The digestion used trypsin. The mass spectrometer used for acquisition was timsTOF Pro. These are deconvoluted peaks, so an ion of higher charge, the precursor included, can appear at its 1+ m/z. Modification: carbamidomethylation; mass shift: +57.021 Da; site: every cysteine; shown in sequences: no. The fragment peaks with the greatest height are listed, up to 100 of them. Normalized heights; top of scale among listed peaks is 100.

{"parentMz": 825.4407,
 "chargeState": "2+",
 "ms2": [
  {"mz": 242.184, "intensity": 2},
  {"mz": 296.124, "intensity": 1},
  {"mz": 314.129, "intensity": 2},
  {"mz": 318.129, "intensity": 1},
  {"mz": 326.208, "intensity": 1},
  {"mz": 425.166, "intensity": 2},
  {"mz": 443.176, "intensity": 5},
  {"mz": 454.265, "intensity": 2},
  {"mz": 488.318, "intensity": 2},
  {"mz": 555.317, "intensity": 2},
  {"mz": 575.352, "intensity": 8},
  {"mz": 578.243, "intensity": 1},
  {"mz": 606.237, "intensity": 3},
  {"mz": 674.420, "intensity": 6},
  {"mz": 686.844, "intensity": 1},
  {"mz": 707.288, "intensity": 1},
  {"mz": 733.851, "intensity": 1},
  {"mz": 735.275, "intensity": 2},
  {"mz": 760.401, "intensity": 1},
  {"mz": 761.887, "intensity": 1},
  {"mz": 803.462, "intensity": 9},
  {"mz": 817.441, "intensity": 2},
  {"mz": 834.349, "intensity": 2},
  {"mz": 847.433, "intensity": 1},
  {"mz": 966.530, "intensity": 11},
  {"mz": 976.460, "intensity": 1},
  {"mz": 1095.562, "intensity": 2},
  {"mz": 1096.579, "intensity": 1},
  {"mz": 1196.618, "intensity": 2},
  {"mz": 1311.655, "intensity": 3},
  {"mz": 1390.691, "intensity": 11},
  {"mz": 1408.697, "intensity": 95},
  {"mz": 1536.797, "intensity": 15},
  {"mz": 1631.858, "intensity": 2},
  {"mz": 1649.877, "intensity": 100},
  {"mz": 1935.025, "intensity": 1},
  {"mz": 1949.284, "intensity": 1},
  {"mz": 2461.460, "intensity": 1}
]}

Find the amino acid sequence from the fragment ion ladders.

The precursor at m/z 825.4407 with charge 2+ has a neutral mass of 1648.867 Da.

y series from the C-terminal end, starting value H2O + H+ (19.018):
y? 488.318: +469.300 = residues left unassigned
y? 575.352: +87.034 = S
y? 674.420: +99.068 = V
y? 803.462: +129.042 = E
y? 966.530: +163.068 = Y
y? 1095.562: +129.032 = E
y? 1196.618: +101.056 = T
y? 1311.655: +115.037 = D
y? 1408.697: +97.042 = P
y? 1536.797: +128.100 = K
What remains between the final y ion and the whole peptide (MH+)? 113.08 = L/I

Reading the b ions from the N-terminus, with a proton (1.007) as the start:
b2 242.184: +241.177 = maybe K + L/I; order not shown
b4 454.265: +212.081 = maybe D + P; order not shown
b5 555.317: +101.052 = T
b7 847.433: +292.116 = maybe E + Y; order not shown
b8 976.460: +129.027 = E

So far the sequence reads LKPDTEYEVS[469.300], with masses in place of the unread parts. L stands for leucine or isoleucine, which have the same mass.

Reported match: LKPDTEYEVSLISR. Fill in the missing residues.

The gap of 469.300 is LISR, calculated 469.301.
Calculated mass 1648.867 Da; observed 1648.867 Da.

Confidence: firm, 99%
Annotation: 488.318 y4, 575.352 y5, 674.420 y6, 803.462 y7, 966.530 y8, 1095.562 y9, 1196.618 y10, 1311.655 y11, 1408.697 y12, 1536.797 y13, 242.184 b2, 454.265 b4, 555.317 b5, 847.433 b7, 976.460 b8, 1390.691 y12-H2O, 1649.877 parent, 443.176 int. PDTE